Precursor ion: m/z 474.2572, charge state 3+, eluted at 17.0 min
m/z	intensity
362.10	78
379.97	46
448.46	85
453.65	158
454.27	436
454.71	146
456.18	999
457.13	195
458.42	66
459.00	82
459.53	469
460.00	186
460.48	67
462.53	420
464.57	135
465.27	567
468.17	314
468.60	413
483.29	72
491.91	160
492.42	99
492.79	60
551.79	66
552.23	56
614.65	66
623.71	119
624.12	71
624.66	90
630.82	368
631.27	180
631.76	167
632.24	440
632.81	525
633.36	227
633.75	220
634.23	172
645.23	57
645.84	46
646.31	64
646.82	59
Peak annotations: 456.18 (y4), 483.29 (b7++), 551.79 (b8++ +H), 623.71 (b10++ +SG), 468.60 (p-H2O+++), 457.13 (y4 isotope)
Proposed peptides:
  [TMTpro]-RGSTTGTHSGR	90%
Elemental formula: C50[13C]7H98N20[15N]2O20 | Error: -0.4 ppm | Intensity explained: 23% | Backbone bonds with an ion: 3 of 10 | Source protein: Serine protease (KY5_1625c, A0A291Q580) | Protein positions: 215-225 | Species: Streptomyces formicae | Neutral mass: 1419.750 Da | Order taken from the database: R1-T7, S9-G10

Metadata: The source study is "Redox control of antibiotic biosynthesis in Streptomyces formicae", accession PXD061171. Sample species: Streptomyces formicae. Conditions of this sample: material: whole-cell biomass; medium: SFM agar; time: 5 days growth. Protease used: trypsin. Instrument = Orbitrap Eclipse; fragmentation = CID. Low-resolution MS/MS; allow 0.5 m/z on fragment masses.